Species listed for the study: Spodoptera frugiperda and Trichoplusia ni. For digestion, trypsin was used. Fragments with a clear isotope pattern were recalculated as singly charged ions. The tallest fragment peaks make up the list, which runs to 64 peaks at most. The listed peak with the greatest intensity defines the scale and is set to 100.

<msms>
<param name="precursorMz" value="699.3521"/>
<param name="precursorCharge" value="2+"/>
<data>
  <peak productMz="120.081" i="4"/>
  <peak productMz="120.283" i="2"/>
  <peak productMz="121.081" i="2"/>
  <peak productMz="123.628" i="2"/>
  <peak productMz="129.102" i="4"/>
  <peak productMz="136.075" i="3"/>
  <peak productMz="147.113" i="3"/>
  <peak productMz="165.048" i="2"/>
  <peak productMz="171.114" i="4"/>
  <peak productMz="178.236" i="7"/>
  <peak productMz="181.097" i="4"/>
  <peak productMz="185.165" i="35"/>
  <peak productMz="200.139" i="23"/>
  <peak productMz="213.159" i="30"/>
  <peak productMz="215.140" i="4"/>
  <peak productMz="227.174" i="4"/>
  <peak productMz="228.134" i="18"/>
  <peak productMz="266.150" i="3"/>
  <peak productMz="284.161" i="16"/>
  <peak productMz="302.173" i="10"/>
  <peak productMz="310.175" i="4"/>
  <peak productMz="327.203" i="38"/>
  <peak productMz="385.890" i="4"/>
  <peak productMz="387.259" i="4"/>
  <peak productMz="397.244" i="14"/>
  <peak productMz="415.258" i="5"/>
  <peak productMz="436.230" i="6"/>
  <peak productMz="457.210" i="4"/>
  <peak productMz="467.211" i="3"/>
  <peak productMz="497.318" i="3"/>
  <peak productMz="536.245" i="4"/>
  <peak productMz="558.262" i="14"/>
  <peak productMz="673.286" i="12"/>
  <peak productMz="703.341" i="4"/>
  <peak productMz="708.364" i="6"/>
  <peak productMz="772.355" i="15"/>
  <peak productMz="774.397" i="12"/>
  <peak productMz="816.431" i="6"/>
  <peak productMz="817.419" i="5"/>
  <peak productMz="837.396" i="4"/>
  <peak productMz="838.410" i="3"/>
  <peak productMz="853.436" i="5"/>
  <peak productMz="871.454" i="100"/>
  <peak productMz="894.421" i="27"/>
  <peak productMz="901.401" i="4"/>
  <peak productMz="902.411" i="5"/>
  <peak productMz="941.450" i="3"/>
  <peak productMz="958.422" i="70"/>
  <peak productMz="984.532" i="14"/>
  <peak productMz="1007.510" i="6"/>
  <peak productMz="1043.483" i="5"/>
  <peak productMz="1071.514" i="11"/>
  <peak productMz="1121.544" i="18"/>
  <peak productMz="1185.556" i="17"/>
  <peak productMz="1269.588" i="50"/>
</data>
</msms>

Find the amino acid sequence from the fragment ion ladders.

Since the precursor at m/z 699.3521 has charge 2+, its neutral mass is 1396.690 Da.

The y series is read from the C-terminus and starts from water plus a proton (19.018):
y1 147.113: +128.095 = K
y2 310.175: +163.062 = Y
y3 457.210: +147.035 = M(+15.99)
y4 558.262: +101.052 = T
y5 673.286: +115.024 = D
y6 772.355: +99.069 = V
y7 901.401: +129.046 = E
y8 958.422: +57.021 = G
y9 1071.514: +113.092 = L/I
y10 1185.556: +114.042 = N
MH+ minus the last y ion: 212.14 = a gap, perhaps L/I + V

Beginning at a proton (1.007), read the b ions from the N-terminus:
b2 213.159: +212.152 = a gap, perhaps L/I + V
b3 327.203: +114.044 = N
b5 497.318: +170.115 = a gap, perhaps A + V, or G + L/I

Partial sequence: <gap 212.152>NLGEVDTM[Oxidation]YK. L = Leu or Ile.

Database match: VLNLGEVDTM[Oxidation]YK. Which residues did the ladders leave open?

VL weighs 212.152, for the gap of 212.152.
Peptide mass: 1396.691 Da (calculated).

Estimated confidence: 0.99
Marked peaks: 129.102 [y1-H2O], 136.075 [Y immonium], 147.113 [y1], 185.165 [a2], 213.159 [b2], 310.175 [y2], 327.203 [b3], 457.210 [y3], 497.318 [b5], 558.262 [y4], 673.286 [y5], 772.355 [y6], 837.396 [y7-CH4SO], 894.421 [y8-CH4SO], 901.401 [y7], 902.411 [y7+i], 958.422 [y8], 1007.510 [y9-CH4SO], 1071.514 [y9], 1121.544 [y10-CH4SO], 1185.556 [y10]